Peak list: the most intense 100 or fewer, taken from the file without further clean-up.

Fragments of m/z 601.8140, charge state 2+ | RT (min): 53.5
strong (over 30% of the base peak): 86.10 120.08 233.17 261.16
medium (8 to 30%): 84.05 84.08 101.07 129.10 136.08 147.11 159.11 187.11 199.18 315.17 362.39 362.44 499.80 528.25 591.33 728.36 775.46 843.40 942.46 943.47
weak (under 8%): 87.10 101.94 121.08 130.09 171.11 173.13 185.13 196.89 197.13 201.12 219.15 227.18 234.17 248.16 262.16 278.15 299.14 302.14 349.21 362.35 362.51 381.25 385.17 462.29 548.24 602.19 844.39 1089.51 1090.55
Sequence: LFVDSLSYMK
Est. probability: 99%
PTMs: none
Calculated mass: 1201.6053 Da
Error: +6.8 ppm
Share of listed intensity explained: 66%
Backbone bonds with an ion: 6 of 9
Neutral mass: 1201.613 Da
Order not fixed by the main ion series: L1-F2, S5-L6, S7-Y8
Peak labels: 84.08 [Imm-K-NH3], 86.10 [Imm-L/I], 87.10 [Imm-L/I isotope], 120.08 [Imm-F], 121.08 [Imm-F isotope], 129.10 [y1-H2O], 130.09 [y1-NH3], 136.08 [Imm-Y], 147.11 [y1], 173.13 [SL-CO internal], 201.12 [SL internal], 233.17 [a2], 234.17 [a2 isotope], 261.16 [b2], 262.16 [b2 isotope], 278.15 [y2], 302.14 [VDS internal], 528.25 [y4], 728.36 [y6], 843.40 [y7], 844.39 [y7 isotope], 942.46 [y8], 943.47 [y8 isotope]
Another precursor seems to contribute: SVQLAIEITTK, charge 2, m/z 601.86; its peaks: 187.11 [b2], 248.16 [y2], 315.17 [b3], 349.21 [y3], 462.29 [y4], 591.33 [y5], 775.46 [y7]

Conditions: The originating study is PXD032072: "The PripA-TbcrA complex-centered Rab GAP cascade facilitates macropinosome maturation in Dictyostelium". Source species: Dictyostelium discoideum. Proteins were digested with trypsin. Instrument: Q Exactive (fragmentation by HCD).